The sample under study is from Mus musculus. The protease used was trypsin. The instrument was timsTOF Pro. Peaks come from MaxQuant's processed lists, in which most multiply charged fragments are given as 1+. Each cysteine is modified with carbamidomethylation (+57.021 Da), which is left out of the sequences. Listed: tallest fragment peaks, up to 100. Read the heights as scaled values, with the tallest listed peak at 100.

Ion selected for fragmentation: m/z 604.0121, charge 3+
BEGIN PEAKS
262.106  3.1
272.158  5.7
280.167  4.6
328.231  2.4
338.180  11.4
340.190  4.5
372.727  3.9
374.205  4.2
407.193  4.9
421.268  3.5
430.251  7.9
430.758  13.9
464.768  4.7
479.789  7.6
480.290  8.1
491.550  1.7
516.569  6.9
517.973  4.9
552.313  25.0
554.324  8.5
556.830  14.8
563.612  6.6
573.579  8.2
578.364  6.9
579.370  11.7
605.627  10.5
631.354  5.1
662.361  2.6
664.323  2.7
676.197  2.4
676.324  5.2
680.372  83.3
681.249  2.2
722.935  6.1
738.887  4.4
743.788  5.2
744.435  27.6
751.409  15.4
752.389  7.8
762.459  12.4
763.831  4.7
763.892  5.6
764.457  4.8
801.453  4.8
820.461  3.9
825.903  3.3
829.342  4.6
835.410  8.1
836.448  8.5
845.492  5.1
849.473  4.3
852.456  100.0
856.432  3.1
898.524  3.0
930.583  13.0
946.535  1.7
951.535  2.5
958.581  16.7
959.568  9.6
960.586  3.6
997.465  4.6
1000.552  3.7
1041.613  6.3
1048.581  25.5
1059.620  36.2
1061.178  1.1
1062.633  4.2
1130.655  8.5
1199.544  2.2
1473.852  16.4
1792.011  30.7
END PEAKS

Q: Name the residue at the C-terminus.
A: Arginine, written R.

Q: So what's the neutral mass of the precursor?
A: 1809.014 Da, i.e. (m/z − 1.00728) × 3.

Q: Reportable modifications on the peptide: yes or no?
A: Yes, this peptide carries hydroxyisobutyrylation on K13.

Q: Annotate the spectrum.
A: 338.180 = y2; 552.313 = y3; 680.372 = y4; 751.409 = y5; 852.456 = y6; 951.535 = y7; 1048.581 = y8; 578.364 = b5; 762.459 = b7; 430.251 = b8^2+; 958.581 = b9; 479.789 = b9^2+; 1059.620 = b10; 1130.655 = b11; 662.361 = y4-H2O; 744.435 = b7-H2O; 372.727 = b7-H2O^2+; 1041.613 = b10-H2O; 556.830 = b11-H2O^2+; 272.158 = internal-VTA; 480.290 = b9^2+ isotope

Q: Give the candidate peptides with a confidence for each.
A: ITIHLPSPVTAQK[hydroxyisobutyryl]YR - 0.90

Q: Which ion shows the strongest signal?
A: Ion y6 is the peak at m/z 852.456: the last 6 residues (TAQKYR), charge 1+.